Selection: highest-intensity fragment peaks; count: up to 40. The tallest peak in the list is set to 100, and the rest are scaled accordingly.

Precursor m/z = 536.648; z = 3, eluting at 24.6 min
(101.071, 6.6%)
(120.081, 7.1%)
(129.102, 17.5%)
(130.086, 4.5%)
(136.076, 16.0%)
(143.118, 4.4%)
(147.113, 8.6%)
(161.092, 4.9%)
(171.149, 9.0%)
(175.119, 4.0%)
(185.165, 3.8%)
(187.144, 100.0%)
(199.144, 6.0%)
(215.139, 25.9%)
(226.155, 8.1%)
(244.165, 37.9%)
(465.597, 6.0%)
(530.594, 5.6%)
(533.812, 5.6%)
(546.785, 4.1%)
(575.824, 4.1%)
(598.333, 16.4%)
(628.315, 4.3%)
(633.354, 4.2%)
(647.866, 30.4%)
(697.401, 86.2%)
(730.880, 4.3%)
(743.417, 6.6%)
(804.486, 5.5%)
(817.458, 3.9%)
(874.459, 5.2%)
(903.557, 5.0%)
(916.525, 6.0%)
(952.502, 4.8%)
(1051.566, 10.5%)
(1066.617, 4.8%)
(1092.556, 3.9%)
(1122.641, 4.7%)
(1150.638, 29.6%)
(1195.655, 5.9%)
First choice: TIVVEYVARVPHPK
Assignment confidence: 99%
Close rivals: -
Formula: C75H122N20O19
Calculated mass: 1606.9195 Da
Matched intensity: 74%
Bonds covered: 8 of 13
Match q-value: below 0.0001
Protein: Small ribosomal subunit protein uS17 (rpsQ, B2UMT0)
Measured neutral mass: 1606.922 Da
Stretches of unproven order: T1-I2, A8-H12
Peak assignments:
| m/z | ion |
|---|---|
| 129.102 | y1-H2O+ |
| 130.086 | y1-NH3+ |
| 136.076 | immonium Y |
| 147.113 | y1+ |
| 171.149 | VV-CO internal |
| 187.144 | a2+ |
| 199.144 | VV internal |
| 215.139 | b2+ |
| 226.155 | y2-H2O+ |
| 244.165 | y2+ |
| 533.812 | y9++ |
| 598.333 | y10++ |
| 647.866 | y11++ |
| 697.401 | y12++ |
| 804.486 | y7+ |
| 903.557 | y8+ |
| 1066.617 | y9+ |
| 1195.655 | y10+ |

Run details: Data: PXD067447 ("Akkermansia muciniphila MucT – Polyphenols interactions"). The biological source of the sample is Akkermansia muciniphila ATCC BAA-835. Experimental condition: strain: MucT (ATCC BAA-835); material: cells; medium: basal medium; treatment: vehicle control; time: 21 h. Protein digestion was performed with trypsin. Acquired on Orbitrap Exploris 480 with HCD.